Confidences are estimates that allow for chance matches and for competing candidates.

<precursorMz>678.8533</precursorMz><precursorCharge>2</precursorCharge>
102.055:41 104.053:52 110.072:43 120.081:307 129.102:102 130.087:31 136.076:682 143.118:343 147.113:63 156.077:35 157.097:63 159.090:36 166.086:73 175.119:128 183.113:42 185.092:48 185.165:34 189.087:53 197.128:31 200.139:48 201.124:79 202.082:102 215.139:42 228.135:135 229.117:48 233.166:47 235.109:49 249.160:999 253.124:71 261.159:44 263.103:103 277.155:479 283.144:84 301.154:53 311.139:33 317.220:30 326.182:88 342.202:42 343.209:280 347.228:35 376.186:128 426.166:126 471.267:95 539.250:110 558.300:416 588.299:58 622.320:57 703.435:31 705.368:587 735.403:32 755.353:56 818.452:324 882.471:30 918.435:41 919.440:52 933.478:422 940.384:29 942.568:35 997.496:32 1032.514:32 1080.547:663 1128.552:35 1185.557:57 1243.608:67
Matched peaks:
175.119,y1
343.209,y3
471.267,y4
558.300,y5
705.368,y6
818.452,y7
933.478,y8
1080.547,y9
1243.608,y10
277.155,b2
539.250,b4
326.182,y3-NH3
249.160,a2
201.124,DL-CO internal
229.117,DL internal
233.166,LF-CO internal
235.109,FS internal
261.159,LF internal
263.103,FD internal
283.144,YF-CO internal
311.139,YF internal
376.186,FDL internal
426.166,YFD internal
120.081,imm. F
136.076,imm. Y
Possible identities:
  LYFDLFSQPAR	99%
Elemental formula: C65H93N15O17
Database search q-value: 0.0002
From protein: glutathione transferase (PSYICH_LOCUS5265, A0A9P0GAZ6)

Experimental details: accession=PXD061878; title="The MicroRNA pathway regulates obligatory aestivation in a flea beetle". Species of origin: Psylliodes chrysocephalus. Sample details: material: whole body, adult females (pool of 4). Peptides were produced with trypsin as the protease. The fragmentation method was HCD, and the measurements were made on Q Exactive.